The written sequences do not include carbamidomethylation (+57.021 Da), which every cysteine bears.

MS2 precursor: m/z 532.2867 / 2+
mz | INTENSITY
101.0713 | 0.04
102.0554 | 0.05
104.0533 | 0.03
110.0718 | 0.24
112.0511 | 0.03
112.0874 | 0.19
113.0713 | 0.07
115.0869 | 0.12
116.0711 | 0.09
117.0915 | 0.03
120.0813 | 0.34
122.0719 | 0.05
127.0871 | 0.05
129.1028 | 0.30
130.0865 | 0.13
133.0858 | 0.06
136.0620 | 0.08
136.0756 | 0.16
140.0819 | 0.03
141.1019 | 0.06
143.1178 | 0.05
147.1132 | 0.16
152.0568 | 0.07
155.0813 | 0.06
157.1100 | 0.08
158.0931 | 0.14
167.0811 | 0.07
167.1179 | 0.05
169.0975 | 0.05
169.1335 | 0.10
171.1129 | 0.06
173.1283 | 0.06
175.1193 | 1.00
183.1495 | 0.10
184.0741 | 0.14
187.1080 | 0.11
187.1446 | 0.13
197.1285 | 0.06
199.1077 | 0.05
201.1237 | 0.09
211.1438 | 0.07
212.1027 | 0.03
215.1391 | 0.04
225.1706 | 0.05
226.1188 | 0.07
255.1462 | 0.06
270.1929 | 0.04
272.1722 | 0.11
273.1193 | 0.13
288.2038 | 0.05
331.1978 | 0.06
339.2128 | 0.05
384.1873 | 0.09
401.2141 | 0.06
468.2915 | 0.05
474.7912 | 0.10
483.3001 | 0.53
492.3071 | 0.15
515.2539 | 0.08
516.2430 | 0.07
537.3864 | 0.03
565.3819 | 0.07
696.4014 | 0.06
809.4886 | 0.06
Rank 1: RLS(ph)ILPER (near certain)
Mods: phosphorylation on S3; Elemental formula: C43H79N14O15P; Mass error: +0.1 ppm; Share of listed intensity explained: 35%; Order not fixed by the main ion series: R1-L2, S3-L5, P6-E7
Annotation: 175.1193 is y1 | 483.3001 is prec-H3PO4²⁺ | 112.0874 is imm(R-NH3) | 158.0931 is y1-NH3 | 384.1873 is y3-NH3 | 157.1100 is y1-H2O | 565.3819 is b5-H3PO4 | 809.4886 is y7-H3PO4 | 401.2141 is y3 | 696.4014 is y6-H3PO4 | 102.0554 is imm(E) | 339.2128 is b3-H3PO4 | 270.1929 is b2

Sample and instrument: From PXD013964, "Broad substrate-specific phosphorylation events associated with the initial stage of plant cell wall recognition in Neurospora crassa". Source species: Neurospora crassa. The sample: strain: FGSC 2489; genotype: wild type; medium: Vogel's salts, pre-grown on 2% sucrose; treatment: D-xylose; dose: 2 mM; time: 2 minute; extract: IMAC phosphopeptide enrichment. Source instrument: Q Exactive.